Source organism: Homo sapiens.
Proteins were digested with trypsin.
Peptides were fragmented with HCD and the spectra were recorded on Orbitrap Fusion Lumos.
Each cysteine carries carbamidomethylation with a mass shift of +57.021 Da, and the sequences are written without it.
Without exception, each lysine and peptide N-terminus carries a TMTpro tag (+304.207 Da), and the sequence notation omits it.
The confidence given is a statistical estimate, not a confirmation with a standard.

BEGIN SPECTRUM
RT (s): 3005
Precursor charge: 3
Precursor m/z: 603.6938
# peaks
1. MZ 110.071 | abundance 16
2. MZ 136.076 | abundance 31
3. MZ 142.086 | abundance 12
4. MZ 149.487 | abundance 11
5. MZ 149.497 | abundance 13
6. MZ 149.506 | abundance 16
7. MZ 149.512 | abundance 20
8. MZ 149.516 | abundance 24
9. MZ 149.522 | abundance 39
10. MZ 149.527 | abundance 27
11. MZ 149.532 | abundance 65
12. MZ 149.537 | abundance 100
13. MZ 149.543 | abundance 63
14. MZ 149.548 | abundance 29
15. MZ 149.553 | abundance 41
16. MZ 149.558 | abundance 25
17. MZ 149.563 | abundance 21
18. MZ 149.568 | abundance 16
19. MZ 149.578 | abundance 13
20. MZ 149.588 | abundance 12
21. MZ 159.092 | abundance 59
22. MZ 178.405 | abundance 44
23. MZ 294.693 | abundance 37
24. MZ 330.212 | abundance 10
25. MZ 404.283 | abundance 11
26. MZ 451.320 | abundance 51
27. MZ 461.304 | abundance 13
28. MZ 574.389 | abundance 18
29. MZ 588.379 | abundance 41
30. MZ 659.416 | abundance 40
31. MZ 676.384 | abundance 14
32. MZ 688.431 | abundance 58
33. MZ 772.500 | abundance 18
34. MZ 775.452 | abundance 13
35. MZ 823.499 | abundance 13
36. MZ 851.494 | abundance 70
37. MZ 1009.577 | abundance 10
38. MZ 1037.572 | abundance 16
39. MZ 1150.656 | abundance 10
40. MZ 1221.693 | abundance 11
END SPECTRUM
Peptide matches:
#1 VGINYWLAHK: very strong, 99%
PTMs: only the fixed ones | Calculated mass: 1808.0594 Da | Mass error: +0.1 ppm | Bonds covered: 9 of 9 | Protein's organism: Bos taurus | Residues the ladder does not order: none
Peak assignments: b5 (851.494) | immonium W (159.092) | b4 (688.431) | y1 (451.320) | y2 (588.379) | y3 (659.416) | y2^2 (294.693) | immonium Y (136.076) | y4 (772.500) | b3 (574.389) | b6 (1037.572) | immonium H (110.071) | a5 (823.499) | b2 (461.304) | b8 (1221.693) | b1 (404.283) | y3^2 (330.212) | a6 (1009.577) | b7 (1150.656)